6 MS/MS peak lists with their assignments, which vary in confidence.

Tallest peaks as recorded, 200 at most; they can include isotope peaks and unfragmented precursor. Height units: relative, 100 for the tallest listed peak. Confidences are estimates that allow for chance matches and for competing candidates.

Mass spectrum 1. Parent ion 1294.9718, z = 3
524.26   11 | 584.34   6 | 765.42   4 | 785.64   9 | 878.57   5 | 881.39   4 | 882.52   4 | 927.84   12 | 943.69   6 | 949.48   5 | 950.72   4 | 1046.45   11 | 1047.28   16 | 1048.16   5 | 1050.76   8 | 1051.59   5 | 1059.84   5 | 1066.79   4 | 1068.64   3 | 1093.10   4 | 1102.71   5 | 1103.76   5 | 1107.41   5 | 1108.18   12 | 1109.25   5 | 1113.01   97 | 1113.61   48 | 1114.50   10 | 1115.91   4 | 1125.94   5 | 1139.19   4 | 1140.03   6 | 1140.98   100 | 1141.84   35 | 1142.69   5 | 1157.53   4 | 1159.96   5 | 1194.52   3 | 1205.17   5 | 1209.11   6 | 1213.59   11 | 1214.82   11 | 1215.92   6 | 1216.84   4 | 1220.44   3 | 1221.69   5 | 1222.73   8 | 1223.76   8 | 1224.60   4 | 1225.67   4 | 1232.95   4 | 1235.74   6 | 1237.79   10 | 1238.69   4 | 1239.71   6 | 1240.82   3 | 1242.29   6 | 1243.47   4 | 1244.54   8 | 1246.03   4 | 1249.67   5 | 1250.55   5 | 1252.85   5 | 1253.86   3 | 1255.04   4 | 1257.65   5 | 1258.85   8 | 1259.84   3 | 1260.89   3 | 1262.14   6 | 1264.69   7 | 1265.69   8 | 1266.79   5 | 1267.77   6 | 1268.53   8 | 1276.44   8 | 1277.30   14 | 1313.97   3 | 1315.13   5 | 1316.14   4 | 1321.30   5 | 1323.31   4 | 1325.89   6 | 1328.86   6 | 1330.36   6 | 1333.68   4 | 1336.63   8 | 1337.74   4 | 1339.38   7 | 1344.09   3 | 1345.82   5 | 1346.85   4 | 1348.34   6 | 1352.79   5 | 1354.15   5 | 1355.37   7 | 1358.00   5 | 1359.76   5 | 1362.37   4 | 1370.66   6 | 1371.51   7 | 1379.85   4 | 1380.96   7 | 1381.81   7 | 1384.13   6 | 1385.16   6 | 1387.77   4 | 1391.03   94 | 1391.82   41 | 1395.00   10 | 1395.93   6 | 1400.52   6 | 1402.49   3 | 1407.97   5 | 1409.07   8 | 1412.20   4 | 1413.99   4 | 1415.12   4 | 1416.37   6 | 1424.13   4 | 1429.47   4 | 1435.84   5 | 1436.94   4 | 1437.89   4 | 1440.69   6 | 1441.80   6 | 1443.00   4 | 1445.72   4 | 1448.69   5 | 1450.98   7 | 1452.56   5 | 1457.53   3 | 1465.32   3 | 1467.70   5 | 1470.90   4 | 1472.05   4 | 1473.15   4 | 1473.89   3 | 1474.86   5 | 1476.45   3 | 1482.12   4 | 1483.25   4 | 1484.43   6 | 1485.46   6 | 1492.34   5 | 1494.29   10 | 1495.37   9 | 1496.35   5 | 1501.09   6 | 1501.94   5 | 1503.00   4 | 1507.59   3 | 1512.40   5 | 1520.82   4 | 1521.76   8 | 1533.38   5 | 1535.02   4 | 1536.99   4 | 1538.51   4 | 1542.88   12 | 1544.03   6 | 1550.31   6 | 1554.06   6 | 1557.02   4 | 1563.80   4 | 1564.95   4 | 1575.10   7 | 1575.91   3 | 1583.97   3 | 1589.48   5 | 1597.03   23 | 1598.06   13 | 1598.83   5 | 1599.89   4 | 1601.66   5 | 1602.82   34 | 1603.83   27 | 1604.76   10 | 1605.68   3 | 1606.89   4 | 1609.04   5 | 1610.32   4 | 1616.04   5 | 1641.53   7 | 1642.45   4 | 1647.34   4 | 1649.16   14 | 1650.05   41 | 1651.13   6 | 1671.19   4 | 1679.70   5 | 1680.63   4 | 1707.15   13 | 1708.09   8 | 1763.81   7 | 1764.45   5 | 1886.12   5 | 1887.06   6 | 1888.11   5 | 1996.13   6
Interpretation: AFHLDPAQWGVNVQSLSGSPSN[Deamidated]FQVYTALLQPHDR picked at isotope +2
Conf.: 55%
Close rivals: AFHLDPAQWGVNVQSLSGSPSNFQ[Deamidated]VYTALLQPHDR picked at isotope +2 (20%); AFHLDPAQWGVNVQSLSGSPSNFQVYTALLQPHDR picked at isotope +3 (10%)
Protein's organism: Chlamydomonas reinhardtii
Peak assignments under the best match:
524.26,y(4)
765.42,y(6)
878.57,y(7)
949.48,y(8)
1213.59,y(10)
1440.69,y(12)
1223.76,y(22)++
1649.16,y(30)++
1707.15,y(31)++
584.34,b(5)
1336.63,b(12)
1563.80,b(14)
1046.45,b(20)++
1337.74,b(12) isotope
1441.80,y(12) isotope
1564.95,b(14) isotope

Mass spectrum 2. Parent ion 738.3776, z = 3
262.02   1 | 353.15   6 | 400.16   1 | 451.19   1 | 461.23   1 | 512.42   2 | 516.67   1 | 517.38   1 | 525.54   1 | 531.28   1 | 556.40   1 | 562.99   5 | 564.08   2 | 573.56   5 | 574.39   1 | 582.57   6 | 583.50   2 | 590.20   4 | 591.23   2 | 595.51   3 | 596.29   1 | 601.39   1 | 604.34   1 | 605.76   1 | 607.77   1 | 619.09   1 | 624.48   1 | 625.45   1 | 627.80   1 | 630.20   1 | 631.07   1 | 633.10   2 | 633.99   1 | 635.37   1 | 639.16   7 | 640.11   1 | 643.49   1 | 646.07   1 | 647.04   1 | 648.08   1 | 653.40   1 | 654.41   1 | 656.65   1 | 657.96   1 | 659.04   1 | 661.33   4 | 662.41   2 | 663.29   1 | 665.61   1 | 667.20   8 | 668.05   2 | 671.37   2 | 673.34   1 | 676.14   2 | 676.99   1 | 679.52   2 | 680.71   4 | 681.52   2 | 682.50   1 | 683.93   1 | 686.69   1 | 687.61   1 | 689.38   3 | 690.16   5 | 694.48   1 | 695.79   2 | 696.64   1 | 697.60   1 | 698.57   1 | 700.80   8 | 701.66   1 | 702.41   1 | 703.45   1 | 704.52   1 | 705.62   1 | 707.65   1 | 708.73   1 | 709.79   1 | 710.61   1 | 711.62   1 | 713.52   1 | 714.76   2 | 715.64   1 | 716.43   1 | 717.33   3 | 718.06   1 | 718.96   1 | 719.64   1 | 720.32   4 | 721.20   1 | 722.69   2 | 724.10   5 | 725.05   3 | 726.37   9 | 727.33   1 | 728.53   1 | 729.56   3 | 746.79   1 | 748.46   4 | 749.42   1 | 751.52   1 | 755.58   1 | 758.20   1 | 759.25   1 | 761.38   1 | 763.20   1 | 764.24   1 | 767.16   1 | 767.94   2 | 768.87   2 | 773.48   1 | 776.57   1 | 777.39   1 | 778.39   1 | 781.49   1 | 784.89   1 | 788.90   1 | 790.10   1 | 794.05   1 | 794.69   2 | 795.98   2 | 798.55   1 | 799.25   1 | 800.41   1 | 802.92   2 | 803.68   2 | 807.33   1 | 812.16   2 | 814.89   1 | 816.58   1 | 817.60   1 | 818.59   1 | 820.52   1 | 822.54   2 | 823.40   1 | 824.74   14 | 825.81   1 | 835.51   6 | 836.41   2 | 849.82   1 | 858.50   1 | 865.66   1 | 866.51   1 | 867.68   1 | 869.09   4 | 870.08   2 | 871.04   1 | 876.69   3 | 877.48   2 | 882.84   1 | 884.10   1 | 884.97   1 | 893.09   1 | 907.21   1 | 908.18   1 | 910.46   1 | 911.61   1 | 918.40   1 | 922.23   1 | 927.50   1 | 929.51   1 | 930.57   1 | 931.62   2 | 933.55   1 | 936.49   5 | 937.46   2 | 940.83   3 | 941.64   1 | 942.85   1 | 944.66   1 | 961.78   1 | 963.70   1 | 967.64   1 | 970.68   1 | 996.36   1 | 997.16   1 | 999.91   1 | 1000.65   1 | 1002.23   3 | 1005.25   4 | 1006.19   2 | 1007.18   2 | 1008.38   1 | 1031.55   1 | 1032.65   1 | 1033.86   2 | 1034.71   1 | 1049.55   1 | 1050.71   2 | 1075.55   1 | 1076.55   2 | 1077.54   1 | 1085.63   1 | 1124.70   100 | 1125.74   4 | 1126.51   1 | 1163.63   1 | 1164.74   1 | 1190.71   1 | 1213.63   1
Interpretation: LNTAHTALPLMLTSSAEQEGK picked at isotope +1
Conf.: 99%
Protein's organism: Chlamydomonas reinhardtii; Stretches of unproven order: L1-L12
Peak assignments:
590.20,y(5)
661.33,y(6)
748.46,y(7)
835.51,y(8)
936.49,y(9)
689.38,b(13)++
812.16,b(16)++
876.69,b(17)++
940.83,b(18)++
1005.25,b(19)++
1033.86,b(20)++
591.23,y(5) isotope
662.41,y(6) isotope
749.42,y(7) isotope
836.41,y(8) isotope
937.46,y(9) isotope

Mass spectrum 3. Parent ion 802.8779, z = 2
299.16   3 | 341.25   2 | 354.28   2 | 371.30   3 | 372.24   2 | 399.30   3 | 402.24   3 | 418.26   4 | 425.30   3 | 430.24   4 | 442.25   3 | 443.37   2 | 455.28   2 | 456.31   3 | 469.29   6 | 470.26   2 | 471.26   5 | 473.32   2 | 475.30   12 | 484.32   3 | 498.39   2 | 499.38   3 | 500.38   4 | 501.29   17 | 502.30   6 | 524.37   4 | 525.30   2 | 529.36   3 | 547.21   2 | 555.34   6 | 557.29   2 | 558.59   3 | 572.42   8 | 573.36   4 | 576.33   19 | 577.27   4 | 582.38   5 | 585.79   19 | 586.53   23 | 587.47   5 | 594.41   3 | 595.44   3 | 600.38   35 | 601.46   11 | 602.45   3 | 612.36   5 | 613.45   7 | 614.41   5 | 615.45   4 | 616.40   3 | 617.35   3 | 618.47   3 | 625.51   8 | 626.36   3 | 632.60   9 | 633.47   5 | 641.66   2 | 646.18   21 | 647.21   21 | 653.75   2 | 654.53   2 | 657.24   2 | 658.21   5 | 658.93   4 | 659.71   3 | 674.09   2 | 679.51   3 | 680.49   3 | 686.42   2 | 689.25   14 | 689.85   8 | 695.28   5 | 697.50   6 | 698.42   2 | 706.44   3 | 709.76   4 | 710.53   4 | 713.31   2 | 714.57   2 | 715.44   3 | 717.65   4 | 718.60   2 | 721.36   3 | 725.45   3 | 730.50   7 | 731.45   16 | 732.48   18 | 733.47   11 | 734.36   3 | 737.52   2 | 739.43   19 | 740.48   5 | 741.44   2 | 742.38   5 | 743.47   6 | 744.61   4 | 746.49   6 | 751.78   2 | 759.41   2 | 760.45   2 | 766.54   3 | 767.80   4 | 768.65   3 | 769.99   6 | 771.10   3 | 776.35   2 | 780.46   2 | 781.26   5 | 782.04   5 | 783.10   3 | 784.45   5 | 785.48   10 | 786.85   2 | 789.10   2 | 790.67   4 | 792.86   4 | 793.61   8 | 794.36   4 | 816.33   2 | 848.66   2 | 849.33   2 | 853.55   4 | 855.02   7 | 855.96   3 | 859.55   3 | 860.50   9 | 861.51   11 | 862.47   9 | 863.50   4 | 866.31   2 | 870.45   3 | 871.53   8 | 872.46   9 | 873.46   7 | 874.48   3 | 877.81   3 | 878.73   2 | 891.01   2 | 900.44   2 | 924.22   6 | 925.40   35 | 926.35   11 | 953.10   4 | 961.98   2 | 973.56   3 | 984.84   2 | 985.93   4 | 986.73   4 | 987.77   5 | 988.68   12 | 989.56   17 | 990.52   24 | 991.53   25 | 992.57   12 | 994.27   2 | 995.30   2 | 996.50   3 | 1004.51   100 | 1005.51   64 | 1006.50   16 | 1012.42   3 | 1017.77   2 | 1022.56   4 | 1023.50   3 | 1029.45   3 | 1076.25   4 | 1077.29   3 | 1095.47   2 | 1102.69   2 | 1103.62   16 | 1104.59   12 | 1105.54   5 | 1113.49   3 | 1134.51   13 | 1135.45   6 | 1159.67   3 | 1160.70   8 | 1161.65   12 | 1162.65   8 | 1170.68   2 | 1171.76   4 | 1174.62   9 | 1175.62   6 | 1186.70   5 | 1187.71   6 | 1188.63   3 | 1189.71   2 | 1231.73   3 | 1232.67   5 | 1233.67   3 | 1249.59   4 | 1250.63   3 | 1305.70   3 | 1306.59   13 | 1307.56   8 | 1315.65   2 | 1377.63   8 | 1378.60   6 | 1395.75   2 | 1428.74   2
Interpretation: VGAAMAVPC[Carbamidomethyl]DITNER picked at isotope +1
Conf.: 98%
Protein's organism: Chlamydomonas reinhardtii; Stretches of unproven order: V1-A3, C9-D10, I11-T12, N13-R15
Peak assignments:
418.26,y(3)
632.60,y(5)
1004.51,y(8)
1103.62,y(9)
1174.62,y(10)
1305.70,y(11)
689.25,y(12)++
299.16,b(4)
430.24,b(5)
501.29,b(6)
600.38,b(7)
697.50,b(8)
1186.70,b(12)
582.38,b(7)-H2O
572.42,a(7)
601.46,b(7) isotope
633.47,y(5) isotope
698.42,b(8) isotope
1005.51,y(8) isotope
1104.59,y(9) isotope
1175.62,y(10) isotope

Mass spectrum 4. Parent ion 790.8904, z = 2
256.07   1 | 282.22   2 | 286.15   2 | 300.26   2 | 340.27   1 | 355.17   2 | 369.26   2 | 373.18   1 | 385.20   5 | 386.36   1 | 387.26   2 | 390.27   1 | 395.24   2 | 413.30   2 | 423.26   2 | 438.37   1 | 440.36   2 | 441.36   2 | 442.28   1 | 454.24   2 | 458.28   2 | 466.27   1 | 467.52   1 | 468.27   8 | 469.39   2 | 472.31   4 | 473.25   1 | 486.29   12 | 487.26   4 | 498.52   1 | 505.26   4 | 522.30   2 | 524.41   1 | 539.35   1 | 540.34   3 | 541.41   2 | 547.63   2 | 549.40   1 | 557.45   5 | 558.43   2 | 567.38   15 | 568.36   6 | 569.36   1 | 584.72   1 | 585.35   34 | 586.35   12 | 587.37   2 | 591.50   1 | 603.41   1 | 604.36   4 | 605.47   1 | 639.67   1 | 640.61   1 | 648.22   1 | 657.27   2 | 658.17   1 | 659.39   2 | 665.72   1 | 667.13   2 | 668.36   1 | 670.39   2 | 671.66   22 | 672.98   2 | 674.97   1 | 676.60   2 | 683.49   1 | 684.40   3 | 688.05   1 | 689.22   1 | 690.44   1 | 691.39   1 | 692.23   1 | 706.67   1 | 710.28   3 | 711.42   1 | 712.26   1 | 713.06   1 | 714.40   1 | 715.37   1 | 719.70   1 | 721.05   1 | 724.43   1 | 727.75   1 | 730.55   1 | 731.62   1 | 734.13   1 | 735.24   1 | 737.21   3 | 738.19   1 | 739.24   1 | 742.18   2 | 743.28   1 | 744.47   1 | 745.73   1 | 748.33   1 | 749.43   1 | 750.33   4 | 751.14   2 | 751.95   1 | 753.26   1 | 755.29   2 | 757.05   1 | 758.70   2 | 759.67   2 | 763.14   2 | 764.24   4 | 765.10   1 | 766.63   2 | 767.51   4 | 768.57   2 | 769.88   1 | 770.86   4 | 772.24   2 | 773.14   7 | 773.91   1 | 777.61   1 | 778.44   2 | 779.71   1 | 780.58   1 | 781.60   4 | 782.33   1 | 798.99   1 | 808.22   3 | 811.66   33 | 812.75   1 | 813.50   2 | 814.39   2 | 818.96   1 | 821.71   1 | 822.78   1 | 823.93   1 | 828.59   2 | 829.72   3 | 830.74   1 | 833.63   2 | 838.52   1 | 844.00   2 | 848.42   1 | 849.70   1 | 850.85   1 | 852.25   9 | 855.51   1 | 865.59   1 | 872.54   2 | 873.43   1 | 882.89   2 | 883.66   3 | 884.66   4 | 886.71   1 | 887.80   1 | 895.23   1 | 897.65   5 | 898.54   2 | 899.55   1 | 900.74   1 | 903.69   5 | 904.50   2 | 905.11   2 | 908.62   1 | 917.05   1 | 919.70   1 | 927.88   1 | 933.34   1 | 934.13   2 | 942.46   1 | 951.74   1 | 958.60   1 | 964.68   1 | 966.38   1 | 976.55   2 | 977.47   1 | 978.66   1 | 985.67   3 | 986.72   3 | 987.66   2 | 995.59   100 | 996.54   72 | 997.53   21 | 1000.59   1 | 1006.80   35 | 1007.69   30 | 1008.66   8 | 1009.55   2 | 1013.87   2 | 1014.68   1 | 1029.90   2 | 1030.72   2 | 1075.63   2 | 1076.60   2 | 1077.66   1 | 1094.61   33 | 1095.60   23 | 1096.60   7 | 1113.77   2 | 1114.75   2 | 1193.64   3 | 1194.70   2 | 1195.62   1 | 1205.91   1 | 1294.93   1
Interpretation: LGDTVVPMYVDQSR picked at isotope +1
Conf.: 99%
Protein's organism: Chlamydomonas reinhardtii; Stretches of unproven order: L1-T4, P7-M8, D11-R14
Peak assignments:
505.26,y(4)
604.36,y(5)
767.51,y(6)
995.59,y(8)
1094.61,y(9)
1193.64,y(10)
486.29,b(5)
585.35,b(6)
750.33,y(6)-NH3
468.27,b(5)-H2O
567.38,b(6)-H2O
458.28,a(5)
557.45,a(6)
469.39,b(5)-H2O isotope
568.36,b(6)-H2O isotope
605.47,y(5) isotope
751.14,y(6)-NH3 isotope
768.57,y(6) isotope
996.54,y(8) isotope
1095.60,y(9) isotope
1194.70,y(10) isotope

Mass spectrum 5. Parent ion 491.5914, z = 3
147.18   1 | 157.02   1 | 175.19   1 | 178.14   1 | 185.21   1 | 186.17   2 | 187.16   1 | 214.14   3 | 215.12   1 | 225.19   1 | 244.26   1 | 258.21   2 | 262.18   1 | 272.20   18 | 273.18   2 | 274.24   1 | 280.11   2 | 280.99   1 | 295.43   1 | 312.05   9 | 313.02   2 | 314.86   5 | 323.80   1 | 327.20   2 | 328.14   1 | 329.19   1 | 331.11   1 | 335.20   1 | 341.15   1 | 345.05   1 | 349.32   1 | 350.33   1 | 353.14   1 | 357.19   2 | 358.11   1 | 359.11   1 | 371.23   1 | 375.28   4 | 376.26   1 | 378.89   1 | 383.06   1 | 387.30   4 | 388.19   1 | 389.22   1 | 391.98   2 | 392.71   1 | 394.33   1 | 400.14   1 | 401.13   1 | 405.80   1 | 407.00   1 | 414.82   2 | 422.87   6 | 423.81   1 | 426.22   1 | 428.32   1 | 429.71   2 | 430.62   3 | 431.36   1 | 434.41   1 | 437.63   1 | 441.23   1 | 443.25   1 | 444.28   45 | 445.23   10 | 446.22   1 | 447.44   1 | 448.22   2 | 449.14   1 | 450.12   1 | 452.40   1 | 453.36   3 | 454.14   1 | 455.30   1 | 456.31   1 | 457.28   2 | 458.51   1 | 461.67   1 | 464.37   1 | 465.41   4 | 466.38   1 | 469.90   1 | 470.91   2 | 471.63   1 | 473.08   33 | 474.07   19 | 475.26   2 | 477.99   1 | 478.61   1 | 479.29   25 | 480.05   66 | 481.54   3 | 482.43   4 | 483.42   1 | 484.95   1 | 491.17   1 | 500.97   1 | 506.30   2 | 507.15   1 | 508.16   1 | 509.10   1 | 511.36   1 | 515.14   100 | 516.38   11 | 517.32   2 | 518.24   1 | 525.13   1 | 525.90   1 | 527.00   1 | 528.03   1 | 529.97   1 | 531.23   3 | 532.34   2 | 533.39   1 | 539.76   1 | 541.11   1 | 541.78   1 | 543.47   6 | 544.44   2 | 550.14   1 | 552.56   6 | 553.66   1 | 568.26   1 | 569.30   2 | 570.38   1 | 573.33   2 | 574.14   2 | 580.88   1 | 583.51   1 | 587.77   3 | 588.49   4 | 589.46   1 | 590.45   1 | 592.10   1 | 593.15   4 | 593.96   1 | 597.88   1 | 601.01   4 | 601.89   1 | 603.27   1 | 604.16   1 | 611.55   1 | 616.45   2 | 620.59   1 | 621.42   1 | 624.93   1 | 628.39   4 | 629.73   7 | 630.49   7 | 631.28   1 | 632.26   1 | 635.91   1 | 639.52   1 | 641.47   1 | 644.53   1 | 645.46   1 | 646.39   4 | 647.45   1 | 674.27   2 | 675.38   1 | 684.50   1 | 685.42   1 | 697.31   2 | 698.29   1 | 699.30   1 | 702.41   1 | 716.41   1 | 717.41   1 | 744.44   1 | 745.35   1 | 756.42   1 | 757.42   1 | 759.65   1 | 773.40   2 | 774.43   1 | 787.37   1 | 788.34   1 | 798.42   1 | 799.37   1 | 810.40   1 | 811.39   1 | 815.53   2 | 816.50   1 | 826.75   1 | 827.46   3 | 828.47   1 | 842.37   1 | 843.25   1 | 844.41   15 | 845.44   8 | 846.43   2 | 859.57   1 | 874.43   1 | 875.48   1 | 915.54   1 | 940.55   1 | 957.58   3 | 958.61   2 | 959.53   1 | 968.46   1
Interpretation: NVINQFGALAGDPR picked at isotope +1
Conf.: 99%
Protein's organism: Chlamydomonas reinhardtii; Stretches of unproven order: N1-V2, N4-Q5, F6-A8, P13-R14
Peak assignments:
272.20,y(2)
444.28,y(4)
515.14,y(5)
628.39,y(6)
629.73,y(12)++
214.14,b(2)
327.20,b(3)
569.30,b(5)
844.41,b(8)
422.87,b(8)++
957.58,b(9)
479.29,b(9)++
543.47,b(11)++
601.01,b(12)++
445.23,y(4) isotope
570.38,b(5) isotope
845.44,b(8) isotope
958.61,b(9) isotope

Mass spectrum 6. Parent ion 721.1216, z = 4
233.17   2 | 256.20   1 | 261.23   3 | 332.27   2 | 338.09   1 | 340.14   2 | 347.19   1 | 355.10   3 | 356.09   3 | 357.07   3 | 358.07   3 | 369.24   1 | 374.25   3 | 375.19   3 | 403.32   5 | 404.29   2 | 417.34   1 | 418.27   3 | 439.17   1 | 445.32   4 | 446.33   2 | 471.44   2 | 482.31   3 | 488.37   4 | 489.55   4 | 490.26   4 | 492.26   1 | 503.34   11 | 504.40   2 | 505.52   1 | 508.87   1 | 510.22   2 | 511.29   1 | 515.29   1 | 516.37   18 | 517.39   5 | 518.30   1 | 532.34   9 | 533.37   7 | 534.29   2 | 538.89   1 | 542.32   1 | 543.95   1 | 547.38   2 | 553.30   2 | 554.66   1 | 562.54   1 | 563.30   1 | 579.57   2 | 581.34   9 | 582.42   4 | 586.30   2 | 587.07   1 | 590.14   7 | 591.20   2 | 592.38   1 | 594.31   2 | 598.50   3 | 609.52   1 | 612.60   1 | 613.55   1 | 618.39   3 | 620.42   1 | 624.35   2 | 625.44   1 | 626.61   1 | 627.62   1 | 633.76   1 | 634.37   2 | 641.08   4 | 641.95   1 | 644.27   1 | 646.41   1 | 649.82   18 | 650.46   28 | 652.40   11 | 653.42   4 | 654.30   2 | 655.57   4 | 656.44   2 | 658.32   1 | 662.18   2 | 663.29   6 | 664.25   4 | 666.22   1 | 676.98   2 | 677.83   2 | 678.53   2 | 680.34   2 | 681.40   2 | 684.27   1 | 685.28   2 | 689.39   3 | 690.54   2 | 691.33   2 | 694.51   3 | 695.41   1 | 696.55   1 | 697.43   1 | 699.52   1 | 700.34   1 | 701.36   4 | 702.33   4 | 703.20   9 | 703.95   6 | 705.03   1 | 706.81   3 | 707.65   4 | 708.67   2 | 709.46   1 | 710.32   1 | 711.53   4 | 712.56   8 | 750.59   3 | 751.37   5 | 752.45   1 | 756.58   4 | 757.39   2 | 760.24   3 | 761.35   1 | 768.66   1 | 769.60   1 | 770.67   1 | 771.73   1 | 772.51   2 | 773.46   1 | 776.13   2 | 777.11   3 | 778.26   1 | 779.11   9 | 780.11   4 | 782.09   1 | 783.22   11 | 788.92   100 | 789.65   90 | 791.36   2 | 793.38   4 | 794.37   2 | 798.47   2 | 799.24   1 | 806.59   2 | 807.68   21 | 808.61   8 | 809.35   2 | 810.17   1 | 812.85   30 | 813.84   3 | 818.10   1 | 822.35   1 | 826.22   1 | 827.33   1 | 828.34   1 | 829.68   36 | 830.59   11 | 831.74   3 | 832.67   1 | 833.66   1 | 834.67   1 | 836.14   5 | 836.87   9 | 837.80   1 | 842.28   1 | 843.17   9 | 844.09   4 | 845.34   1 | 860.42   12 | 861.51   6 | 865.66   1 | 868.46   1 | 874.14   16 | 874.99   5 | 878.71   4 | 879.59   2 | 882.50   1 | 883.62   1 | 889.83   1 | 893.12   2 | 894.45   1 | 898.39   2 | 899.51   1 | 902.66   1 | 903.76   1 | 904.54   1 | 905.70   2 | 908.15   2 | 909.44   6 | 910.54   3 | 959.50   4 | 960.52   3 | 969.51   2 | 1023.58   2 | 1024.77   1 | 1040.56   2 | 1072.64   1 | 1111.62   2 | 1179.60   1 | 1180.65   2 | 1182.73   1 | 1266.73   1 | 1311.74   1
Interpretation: LFIAAPPPSTEAAGGSSFLSPARPASSHR picked at isotope +2
Conf.: 99%
Protein's organism: Chlamydomonas reinhardtii; Stretches of unproven order: L1-F2, P6-A12, G15-R29
Peak assignments:
779.11,y(15)++
807.68,y(16)++
843.17,y(17)++
788.92,y(24)+++
812.85,y(25)+++
874.14,y(27)+++
261.23,b(2)
374.25,b(3)
445.32,b(4)
516.37,b(5)
789.65,b(8)-H2O
446.33,b(4) isotope
517.39,b(5) isotope

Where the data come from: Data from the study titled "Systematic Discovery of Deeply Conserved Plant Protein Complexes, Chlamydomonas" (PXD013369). Taxon: Chlamydomonas reinhardtii. Recorded for this sample: run type: fraction series; strain: UTEX 2337 (cell wall-less); material: whole cells; extract: nuclear extract (CelLytic PN kit); method: size exclusion fractionation (BioSep-SEC-s4000), Orbitrap Fusion; fraction: 34. The peptides result from digestion with trypsin. Fragment tolerance: 0.5 m/z.